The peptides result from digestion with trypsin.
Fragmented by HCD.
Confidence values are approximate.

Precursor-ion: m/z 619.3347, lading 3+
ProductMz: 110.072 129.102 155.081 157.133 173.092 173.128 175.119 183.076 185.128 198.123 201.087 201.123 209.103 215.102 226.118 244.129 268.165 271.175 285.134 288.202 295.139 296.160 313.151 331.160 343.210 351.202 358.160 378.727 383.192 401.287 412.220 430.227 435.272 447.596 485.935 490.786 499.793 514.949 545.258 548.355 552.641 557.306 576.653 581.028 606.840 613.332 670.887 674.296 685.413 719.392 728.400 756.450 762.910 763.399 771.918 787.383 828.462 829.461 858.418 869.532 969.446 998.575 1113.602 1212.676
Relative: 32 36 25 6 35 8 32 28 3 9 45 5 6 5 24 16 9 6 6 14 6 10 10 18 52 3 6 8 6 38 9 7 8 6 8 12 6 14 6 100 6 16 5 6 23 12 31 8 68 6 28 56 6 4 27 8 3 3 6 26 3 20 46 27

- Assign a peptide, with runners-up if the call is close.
  EALSN[Deamidated]KVDELAHFLLR
Posterior probability: 0.99

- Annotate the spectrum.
  110.072 imm(H); 157.133 AL-CO internal; 173.092 a2; 173.128 LS-CO internal; 175.119 y1; 183.076 b2-H2O; 185.128 AL internal; 201.087 b2; 201.123 LS internal; 209.103 AH internal; 215.102 VD internal; 244.129 N[Deamidated]K internal; 271.175 y2-NH3; 285.134 HF internal; 288.202 y2; 296.160 b3-H2O; 313.151 SN[Deamidated]K-H2O internal; 331.160 SN[Deamidated]K internal; 343.210 y5(2+); 358.160 DEL internal; 378.727 y6(2+); 383.192 b4-H2O; 401.287 y3; 430.227 SN[Deamidated]KV internal; 435.272 y7(2+); 490.786 y8-H2O(2+); 499.793 y8(2+); 514.949 y13(3+); 548.355 y4; 552.641 y14(3+); 557.306 y9(2+); 606.840 y10(2+); 613.332 parent-H2O(3+); 670.887 y11(2+); 685.413 y5; 719.392 y12-H2O(2+); 728.400 y12(2+); 756.450 y6; 762.910 y13-H2O(2+); 763.399 y13-NH3(2+); 771.918 y13(2+); 828.462 y14(2+); 858.418 b8; 869.532 y7; 969.446 b9-H2O; 998.575 y8; 1113.602 y9; 1212.676 y10